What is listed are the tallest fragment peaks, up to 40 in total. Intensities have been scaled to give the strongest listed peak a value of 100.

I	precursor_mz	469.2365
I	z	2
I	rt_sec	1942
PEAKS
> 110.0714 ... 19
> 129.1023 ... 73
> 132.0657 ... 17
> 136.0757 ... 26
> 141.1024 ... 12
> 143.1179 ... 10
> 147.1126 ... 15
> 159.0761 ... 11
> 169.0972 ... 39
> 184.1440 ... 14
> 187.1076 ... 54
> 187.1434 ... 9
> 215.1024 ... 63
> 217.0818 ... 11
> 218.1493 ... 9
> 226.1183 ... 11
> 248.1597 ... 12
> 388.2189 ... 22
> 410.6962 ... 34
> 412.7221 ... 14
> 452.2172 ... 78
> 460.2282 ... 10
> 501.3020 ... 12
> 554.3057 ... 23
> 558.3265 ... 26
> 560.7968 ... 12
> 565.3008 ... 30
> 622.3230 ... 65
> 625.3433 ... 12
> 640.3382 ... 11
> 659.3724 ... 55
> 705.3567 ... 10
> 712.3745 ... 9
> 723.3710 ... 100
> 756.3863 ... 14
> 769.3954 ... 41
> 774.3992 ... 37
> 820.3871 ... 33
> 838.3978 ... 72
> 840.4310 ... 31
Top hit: VDTGIGM(ox)TK
Certainty: 99%
Monoisotopic mass: 936.4586 Da | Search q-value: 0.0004 | Neutral mass: 936.458 Da
Assignments: {"129.1023": "y1-H2O", "147.1126": "y1", "159.0761": "internal TG", "187.1076": "a2", "215.1024": "b2", "217.0818": "internal DT", "248.1597": "y2", "388.2189": "y4-CH4SO", "410.6962": "y8-H2O++", "452.2172": "y4", "460.2282": "precursor-H2O++", "501.3020": "y5-CH4SO", "558.3265": "y6-CH4SO", "565.3008": "y5", "622.3230": "y6", "659.3724": "y7-CH4SO", "705.3567": "y7-H2O", "723.3710": "y7", "774.3992": "y8-CH4SO", "820.3871": "y8-H2O", "838.3978": "y8"}

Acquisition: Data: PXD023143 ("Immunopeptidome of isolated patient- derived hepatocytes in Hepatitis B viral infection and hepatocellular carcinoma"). Sample: Homo sapiens. Sample details: extract: HLA-I bound peptides (immunoprecipitation). There was no protease digestion in this experiment. Measured on Orbitrap Fusion Lumos (HCD).